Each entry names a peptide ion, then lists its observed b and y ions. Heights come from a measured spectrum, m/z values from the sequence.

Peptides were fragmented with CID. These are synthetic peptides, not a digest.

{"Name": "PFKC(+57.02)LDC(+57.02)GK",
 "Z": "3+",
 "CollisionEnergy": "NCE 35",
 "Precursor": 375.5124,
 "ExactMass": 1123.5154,
 "mz": [147.1128, 182.5861, 187.1153, 204.1343, 240.0996, 245.1284, 267.1307, 296.6416, 323.6727, 364.1649, 373.2234, 381.1862, 440.7044, 461.2015, 479.1919, 489.7122, 514.2386, 533.2541, 592.2759, 646.3381, 752.3066, 761.3651, 880.4016],
 "I": [12, 1, 5, 16, 4, 43, 35, 10, 44, 267, 1, 18, 184, 15, 180, 53, 1000, 17, 68, 9, 145, 14, 1],
 "label": ["y1", "y3²⁺", "b3²⁺", "y2", "y4²⁺", "b2", "b4²⁺", "y5²⁺", "b5²⁺", "y3", "b3", "b6²⁺", "y7²⁺", "b7²⁺", "y4", "b8²⁺", "y8²⁺", "b4", "y5", "b5", "y6", "b6", "y7"]}

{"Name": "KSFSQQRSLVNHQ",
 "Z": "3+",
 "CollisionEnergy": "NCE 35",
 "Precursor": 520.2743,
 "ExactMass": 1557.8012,
 "mz": [147.0764, 182.1050, 216.1343, 249.1270, 284.1353, 305.6690, 349.1850, 363.2027, 398.1783, 427.2356, 450.2347, 475.2462, 491.2649, 497.2467, 531.7881, 555.2941, 578.2933, 581.3224, 598.8102, 610.3307, 638.3439, 672.3444, 697.3628, 706.8733, 715.8604, 853.4639, 862.4530, 949.4850, 981.5225, 1062.5691, 1109.5811, 1161.6375, 1196.6130, 1275.6804],
 "I": [10, 1, 10, 8, 28, 1, 2, 11, 124, 13, 23, 10, 19, 58, 10, 14, 8, 3, 92, 11, 159, 139, 29, 1000, 647, 4, 1, 1, 2, 3, 1, 2, 1, 4],
 "label": ["y1", "b3²⁺", "b2", "y4²⁺", "y2", "y5²⁺", "y6²⁺", "b3", "y3", "y7²⁺", "b4", "b8²⁺", "y8²⁺", "y4", "b9²⁺", "y9²⁺", "b5", "b10²⁺", "y10²⁺", "y5", "b11²⁺", "y11²⁺", "y6", "b12²⁺", "y12²⁺", "y7", "b7", "b8", "y8", "b9", "y9", "b10", "y10", "b11"]}

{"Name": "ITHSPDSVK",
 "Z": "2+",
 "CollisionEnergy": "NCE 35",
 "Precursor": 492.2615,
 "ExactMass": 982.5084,
 "mz": [147.1128, 215.1390, 220.1186, 224.6237, 246.1812, 273.1501, 333.2133, 352.1979, 385.1956, 419.2087, 435.7194, 439.2299, 448.2402, 545.2930, 632.3250, 651.3097, 769.3839, 837.4101, 870.4316],
 "I": [31, 80, 13, 6, 19, 5, 79, 67, 1000, 7, 321, 85, 69, 99, 256, 94, 151, 37, 5],
 "label": ["y1", "b2", "b4²⁺", "y4²⁺", "y2", "y5²⁺", "y3", "b3", "y7²⁺", "b8²⁺", "y8²⁺", "b4", "y4", "y5", "y6", "b6", "y7", "b8", "y8"]}

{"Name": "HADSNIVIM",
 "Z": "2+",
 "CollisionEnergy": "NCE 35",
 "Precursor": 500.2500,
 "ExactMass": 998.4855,
 "mz": [150.0583, 206.0848, 209.1033, 263.1062, 263.1424, 324.1302, 362.2108, 369.1825, 411.1623, 425.7245, 475.2949, 525.2052, 589.3378, 638.2892, 676.3698, 737.3577, 791.3968, 850.4418, 862.4339],
 "I": [69, 8, 7, 120, 120, 77, 54, 651, 1000, 413, 111, 8, 110, 38, 52, 162, 7, 104, 8],
 "label": ["y1", "b4²⁺", "b2", "b5²⁺", "y2", "b3", "y3", "b7²⁺", "b4", "b8²⁺", "y4", "b5", "y5", "b6", "y6", "b7", "y7", "b8", "y8"]}

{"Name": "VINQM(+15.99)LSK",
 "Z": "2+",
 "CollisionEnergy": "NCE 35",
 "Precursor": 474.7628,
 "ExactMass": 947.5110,
 "mz": [147.1128, 213.1598, 234.1448, 327.2027, 347.2289, 368.6866, 425.2286, 455.2613, 494.2643, 602.2966, 622.3229, 715.3807, 736.3658, 802.4128, 849.4499],
 "I": [14, 208, 57, 36, 25, 74, 53, 16, 36, 21, 74, 54, 1000, 40, 30],
 "label": ["y1", "b2", "y2", "b3", "y3", "y6²⁺", "y7²⁺", "b4", "y4", "b5", "y5", "b6", "y6", "b7", "y7"]}

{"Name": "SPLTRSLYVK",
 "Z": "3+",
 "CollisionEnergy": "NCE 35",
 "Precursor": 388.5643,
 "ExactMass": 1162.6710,
 "mz": [147.1128, 185.0921, 205.1259, 246.1812, 278.1661, 298.1761, 305.1840, 321.6821, 378.2242, 383.2345, 399.2238, 409.2445, 433.7584, 459.7558, 490.3004, 509.2900, 522.3286, 538.8268, 555.3250, 609.3607, 642.3569, 755.4410, 765.4617, 918.5043],
 "I": [19, 66, 1, 5, 27, 17, 2, 9, 19, 4, 3, 26, 180, 10, 1000, 16, 7, 163, 7, 15, 2, 3, 1, 6],
 "label": ["y1", "b2", "y3²⁺", "y2", "b5²⁺", "b3", "y5²⁺", "b6²⁺", "b7²⁺", "y6²⁺", "b4", "y3", "y7²⁺", "b8²⁺", "y8²⁺", "b9²⁺", "y4", "y9²⁺", "b5", "y5", "b6", "b7", "y6", "b8"]}

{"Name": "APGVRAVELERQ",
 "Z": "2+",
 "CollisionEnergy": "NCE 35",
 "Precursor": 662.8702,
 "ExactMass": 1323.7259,
 "mz": [226.1186, 276.6663, 303.1775, 325.1870, 326.2005, 387.2112, 390.7218, 432.2201, 447.2638, 481.2881, 500.7803, 511.7851, 545.3042, 550.3146, 552.3253, 578.8253, 589.8356, 627.3517, 651.3937, 674.3468, 773.4152, 780.4363, 844.4523, 893.5203, 1000.5534, 1022.5629, 1099.6218, 1156.6433, 1178.6641, 1253.6960],
 "I": [34, 2, 242, 25, 6, 15, 11, 37, 34, 111, 35, 31, 601, 72, 47, 338, 1000, 70, 66, 90, 133, 622, 364, 179, 7, 603, 2, 3, 37, 1],
 "label": ["b3", "b6²⁺", "y2", "b4", "b7²⁺", "y6²⁺", "b8²⁺", "y3", "b9²⁺", "b5", "y8²⁺", "b10²⁺", "y4", "y9²⁺", "b6", "y10²⁺", "b11²⁺", "y11²⁺", "b7", "y5", "y6", "b8", "y7", "b9", "y8", "b10", "y9", "y10", "b11", "y11"]}

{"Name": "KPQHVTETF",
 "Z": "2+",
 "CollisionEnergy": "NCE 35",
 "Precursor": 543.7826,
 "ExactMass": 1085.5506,
 "mz": [166.0863, 226.1550, 246.1399, 267.1339, 346.1979, 354.2136, 367.1794, 396.1765, 410.7192, 431.2087, 461.2431, 491.2725, 497.2242, 590.3409, 596.2926, 691.3886, 733.3515, 820.4312, 861.4101, 921.4789, 958.4629],
 "I": [60, 78, 4, 210, 43, 38, 1, 28, 208, 23, 1000, 76, 70, 189, 24, 123, 80, 251, 35, 77, 28],
 "label": ["y1", "b2", "b4²⁺", "y2", "b6²⁺", "b3", "y6²⁺", "y3", "b7²⁺", "y7²⁺", "b8²⁺", "b4", "y4", "b5", "y5", "b6", "y6", "b7", "y7", "b8", "y8"]}

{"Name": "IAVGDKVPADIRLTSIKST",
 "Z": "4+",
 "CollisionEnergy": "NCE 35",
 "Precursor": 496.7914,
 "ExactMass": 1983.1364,
 "mz": [185.1284, 207.0975, 284.1969, 292.6738, 335.1925, 340.2133, 341.2183, 342.2080, 375.2238, 378.5557, 390.7343, 402.2347, 412.5751, 426.2529, 434.5856, 448.2766, 450.2697, 453.2744, 456.2453, 467.6084, 483.7664, 483.9523, 509.8164, 510.3068, 512.9630, 535.3086, 548.6490, 550.6577, 567.3299, 567.6562, 584.3402, 602.8484, 618.3589, 622.3667, 624.3581, 651.3748, 674.9010, 683.4086, 700.9090, 725.4248, 749.4404, 764.9565, 768.9409, 780.4614, 822.4700, 825.4828, 851.4985, 966.5255, 1018.6255, 1204.6896],
 "I": [224, 9, 49, 2, 5, 3, 10, 32, 1, 1, 11, 1, 12, 13, 661, 6, 8, 9, 8, 44, 36, 36, 250, 201, 1, 1, 59, 1, 372, 372, 52, 79, 28, 11, 1000, 387, 2, 156, 22, 2, 3, 3, 5, 2, 1, 11, 3, 1, 1, 1],
 "label": ["b2", "y2", "b3", "b6²⁺", "y3", "y9³⁺", "b4", "b7²⁺", "y7²⁺", "y10³⁺", "b8²⁺", "y11³⁺", "b12³⁺", "b9²⁺", "y12³⁺", "y4", "b13³⁺", "y8²⁺", "b5", "y13³⁺", "b10²⁺", "b14³⁺", "y9²⁺", "y14³⁺", "b15³⁺", "y5", "y15³⁺", "b16³⁺", "y10²⁺", "y16³⁺", "b6", "y11²⁺", "b12²⁺", "b18³⁺", "y18³⁺", "y12²⁺", "b13²⁺", "b7", "y13²⁺", "b14²⁺", "y7", "y14²⁺", "b15²⁺", "b8", "y15²⁺", "b16²⁺", "b9", "b10", "y9", "y11"]}

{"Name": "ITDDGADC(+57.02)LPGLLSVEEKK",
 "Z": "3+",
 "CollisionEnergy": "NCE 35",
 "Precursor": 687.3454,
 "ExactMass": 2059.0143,
 "mz": [215.1390, 267.1501, 275.2078, 330.1660, 360.2003, 404.2504, 416.7424, 445.1929, 473.2844, 502.2144, 533.2930, 550.3215, 573.2515, 606.8635, 632.3614, 719.3934, 744.3923, 779.9109, 808.4216, 832.4775, 848.3091, 865.9351, 923.4485, 945.5615, 957.4617, 961.3931, 973.9724, 1002.5830, 1058.4459, 1099.6357, 1115.4674, 1212.7198, 1228.5514, 1341.6355, 1372.7505, 1428.6675, 1527.7360, 1785.8212],
 "I": [35, 1, 8, 11, 3, 3, 3, 30, 3, 8, 5, 55, 17, 17, 7, 20, 121, 51, 192, 18, 9, 170, 1000, 5, 7, 10, 316, 3, 1, 31, 5, 2, 6, 3, 3, 1, 1, 1],
 "label": ["b2", "y4²⁺", "y2", "b3", "y6²⁺", "y3", "y7²⁺", "b4", "y8²⁺", "b5", "y4", "y10²⁺", "b6", "y11²⁺", "y5", "y6", "y13²⁺", "y14²⁺", "y15²⁺", "y7", "b8", "y16²⁺", "y17²⁺", "y8", "b18²⁺", "b9", "y18²⁺", "y9", "b10", "y10", "b11", "y11", "b12", "b13", "y12", "b14", "b15", "b17"]}

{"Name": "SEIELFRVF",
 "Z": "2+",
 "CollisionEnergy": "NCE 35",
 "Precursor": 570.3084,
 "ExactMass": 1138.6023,
 "mz": [166.0863, 217.0819, 265.1547, 330.1660, 341.2078, 405.7291, 421.2558, 438.2347, 459.2086, 462.2711, 487.7689, 526.7924, 681.4083, 719.3610, 810.4509, 875.4622, 923.5349, 974.5306],
 "I": [160, 416, 467, 295, 14, 14, 747, 354, 508, 652, 701, 42, 579, 372, 732, 850, 510, 1000],
 "label": ["y1", "b2", "y2", "b3", "y5²⁺", "y6²⁺", "y3", "b7²⁺", "b4", "y7²⁺", "b8²⁺", "y8²⁺", "y5", "b6", "y6", "b7", "y7", "b8"]}

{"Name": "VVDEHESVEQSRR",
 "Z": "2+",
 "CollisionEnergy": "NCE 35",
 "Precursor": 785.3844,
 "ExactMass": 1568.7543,
 "mz": [314.1711, 355.1612, 387.7145, 418.2521, 431.2305, 495.7518, 546.3107, 564.2812, 580.2725, 628.8026, 675.3533, 686.3160, 698.3286, 709.3151, 735.8502, 774.4217, 796.3472, 861.4537, 895.4156, 990.4963, 1024.4581, 1152.5167, 1239.5488, 1256.5978, 1371.6248, 1395.6499],
 "I": [37, 7, 30, 26, 22, 15, 218, 400, 47, 1000, 46, 140, 95, 207, 232, 20, 24, 140, 43, 5, 124, 58, 48, 11, 6, 222],
 "label": ["b3", "b6²⁺", "y6²⁺", "y3", "y7²⁺", "y8²⁺", "y4", "y9²⁺", "b5", "y10²⁺", "y5", "y11²⁺", "b12²⁺", "b6", "y12²⁺", "y6", "b7", "y7", "b8", "y8", "b9", "b10", "b11", "y10", "y11", "b12"]}

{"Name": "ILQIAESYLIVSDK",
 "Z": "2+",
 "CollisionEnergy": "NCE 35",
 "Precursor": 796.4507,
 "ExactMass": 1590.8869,
 "mz": [227.1754, 262.1397, 349.1718, 355.2340, 419.2395, 448.2402, 462.7555, 468.3181, 527.2768, 539.3552, 561.3243, 619.3373, 668.3978, 674.4083, 683.3666, 739.9087, 755.4298, 837.4716, 918.4931, 924.5037, 1031.5771, 1053.5463, 1124.5834, 1144.6613, 1237.6675, 1243.7296, 1330.7617, 1365.7261, 1445.7886, 1478.8101],
 "I": [22, 51, 496, 360, 1, 548, 1, 154, 7, 205, 455, 1, 202, 867, 473, 73, 145, 400, 154, 600, 342, 830, 1000, 423, 478, 395, 59, 150, 14, 4],
 "label": ["b2", "y2", "y3", "b3", "y7²⁺", "y4", "y8²⁺", "b4", "y9²⁺", "b5", "y5", "y11²⁺", "b6", "y6", "y12²⁺", "y13²⁺", "b7", "y7", "b8", "y8", "b9", "y9", "y10", "b10", "y11", "b11", "b12", "y12", "b13", "y13"]}

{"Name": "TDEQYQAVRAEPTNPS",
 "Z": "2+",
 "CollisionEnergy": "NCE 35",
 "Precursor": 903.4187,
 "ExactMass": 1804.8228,
 "mz": [317.1456, 346.1245, 418.1932, 436.2170, 474.1831, 515.2460, 521.2698, 546.2595, 581.7780, 585.2991, 637.2464, 644.2886, 646.2993, 666.8307, 694.8257, 715.3257, 730.8600, 745.3495, 765.3050, 795.3813, 802.3710, 836.3421, 850.8973, 871.4268, 935.4105, 970.4952, 1041.5323, 1091.5116, 1162.5487, 1169.5909, 1291.5913, 1332.6543, 1388.6440, 1460.7129, 1489.6918, 1589.7554, 1603.7347],
 "I": [24, 4, 6, 1, 13, 517, 1, 1, 2, 2, 27, 53, 6, 2, 11, 36, 14, 10, 31, 29, 452, 47, 64, 247, 119, 68, 89, 111, 118, 58, 1000, 30, 17, 3, 49, 1, 238],
 "label": ["y3", "b3", "y4", "y8²⁺", "b4", "y5", "y10²⁺", "b9²⁺", "b10²⁺", "y11²⁺", "b5", "y6", "b11²⁺", "y12²⁺", "b12²⁺", "y7", "y13²⁺", "b13²⁺", "b6", "y14²⁺", "b14²⁺", "b7", "b15²⁺", "y8", "b8", "y9", "y10", "b9", "b10", "y11", "b11", "y12", "b12", "y13", "b13", "y14", "b14"]}